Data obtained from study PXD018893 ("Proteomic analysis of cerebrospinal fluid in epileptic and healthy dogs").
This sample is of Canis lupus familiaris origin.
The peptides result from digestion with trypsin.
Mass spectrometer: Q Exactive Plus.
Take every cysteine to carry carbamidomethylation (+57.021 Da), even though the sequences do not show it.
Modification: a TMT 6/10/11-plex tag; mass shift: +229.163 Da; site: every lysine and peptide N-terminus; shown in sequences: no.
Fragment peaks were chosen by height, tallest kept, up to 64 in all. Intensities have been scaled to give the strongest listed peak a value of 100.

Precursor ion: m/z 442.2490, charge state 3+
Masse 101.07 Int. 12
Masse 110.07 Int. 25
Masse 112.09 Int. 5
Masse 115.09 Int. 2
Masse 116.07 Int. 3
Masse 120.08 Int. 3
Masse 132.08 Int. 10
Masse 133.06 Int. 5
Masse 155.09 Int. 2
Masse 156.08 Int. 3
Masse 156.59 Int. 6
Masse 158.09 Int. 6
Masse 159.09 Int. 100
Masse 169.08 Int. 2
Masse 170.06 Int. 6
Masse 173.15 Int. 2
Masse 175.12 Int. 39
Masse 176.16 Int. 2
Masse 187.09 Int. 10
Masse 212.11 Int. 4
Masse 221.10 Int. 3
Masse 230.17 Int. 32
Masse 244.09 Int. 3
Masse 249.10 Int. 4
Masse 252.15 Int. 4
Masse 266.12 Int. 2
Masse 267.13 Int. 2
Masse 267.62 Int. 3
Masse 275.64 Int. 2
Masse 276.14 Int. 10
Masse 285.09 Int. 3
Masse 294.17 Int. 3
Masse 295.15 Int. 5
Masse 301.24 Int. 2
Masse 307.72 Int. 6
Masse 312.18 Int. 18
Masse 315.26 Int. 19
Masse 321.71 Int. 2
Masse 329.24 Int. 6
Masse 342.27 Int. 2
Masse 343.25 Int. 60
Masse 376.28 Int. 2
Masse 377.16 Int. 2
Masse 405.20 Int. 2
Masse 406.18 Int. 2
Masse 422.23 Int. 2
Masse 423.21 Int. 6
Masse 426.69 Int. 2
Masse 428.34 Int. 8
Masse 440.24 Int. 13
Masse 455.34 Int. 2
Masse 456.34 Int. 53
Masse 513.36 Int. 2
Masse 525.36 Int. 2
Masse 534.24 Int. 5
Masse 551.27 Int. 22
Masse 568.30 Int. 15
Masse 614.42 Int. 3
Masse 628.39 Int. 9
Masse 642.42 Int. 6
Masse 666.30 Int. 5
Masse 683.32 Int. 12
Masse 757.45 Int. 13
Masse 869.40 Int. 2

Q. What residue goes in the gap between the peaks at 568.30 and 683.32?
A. The step is 115.02; aspartate (D) has residue mass 115.03 and matches it.

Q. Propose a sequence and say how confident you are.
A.
1. LLWDQQHR | 99%

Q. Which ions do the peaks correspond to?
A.
imm(Q) 101.07
imm(H) 110.07
imm(R-NH3) 112.09
y2^2 156.59
y1-NH3 158.09
imm(W) 159.09
y1 175.12
y3-NH3^2 212.11
tag ion 230.17
int(DQ) 244.09
int(QH) 266.12
y4-NH3^2 276.14
y2-H2O 294.17
y2-NH3 295.15
y2 312.18
a1 315.26
b1 343.25
y3-H2O 422.23
y3-NH3 423.21
y6-NH3^2 426.69
a2 428.34
y3 440.24
b2 456.34
y4-NH3 551.27
y4 568.30
a3 614.42
b3 642.42
y5-NH3 666.30
y5 683.32
b4 757.45
y6 869.40

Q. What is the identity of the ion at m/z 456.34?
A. Ion: b2. m/z: 456.34. Corresponds to the first 2 residues (LL), charge 1+.